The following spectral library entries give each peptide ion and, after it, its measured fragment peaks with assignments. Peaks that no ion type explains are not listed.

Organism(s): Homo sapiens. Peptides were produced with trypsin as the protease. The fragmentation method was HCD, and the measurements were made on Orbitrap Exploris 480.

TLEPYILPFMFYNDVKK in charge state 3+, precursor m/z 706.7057
m/z 120.081: 20 (imm F)
m/z 129.102: 16 (y1-H2O)
m/z 130.087: 4 (y1-NH3)
m/z 136.076: 28 (imm Y)
m/z 147.113: 5 (y1)
m/z 183.149: 3 (internal-LP-CO)
m/z 187.144: 100 (a2)
m/z 199.181: 3 (internal-IL-CO)
m/z 211.145: 4 (internal-LP)
m/z 215.139: 38 (b2)
m/z 217.135: 9 (internal-PF-CO)
m/z 227.175: 3 (internal-IL)
m/z 233.129: 19 (internal-PY-CO)
m/z 243.135: 4 (internal-LE)
m/z 245.128: 9 (internal-PF)
m/z 249.159: 12 (internal-YI-CO)
m/z 261.124: 40 (internal-PY)
m/z 275.208: 5 (y2)
m/z 277.155: 5 (internal-YI)
m/z 344.182: 4 (b3)
m/z 374.208: 33 (internal-PYI)
m/z 376.170: 3 (internal-PFM)
m/z 457.245: 12 (y7^2)
m/z 487.292: 8 (internal-PYIL)
m/z 603.347: 7 (y5)
m/z 644.824: 11 (y10^2)
m/z 701.363: 6 (y11^2)
m/z 766.410: 7 (y6)
m/z 913.477: 13 (y7)
m/z 1044.511: 12 (y8)
m/z 1191.588: 8 (y9)
m/z 1270.637: 3 (y10-H2O)
m/z 1271.623: 3 (y10-NH3)
m/z 1288.639: 54 (y10)
m/z 1401.725: 9 (y11)
m/z 1514.803: 5 (y12)
Est. probability: 99%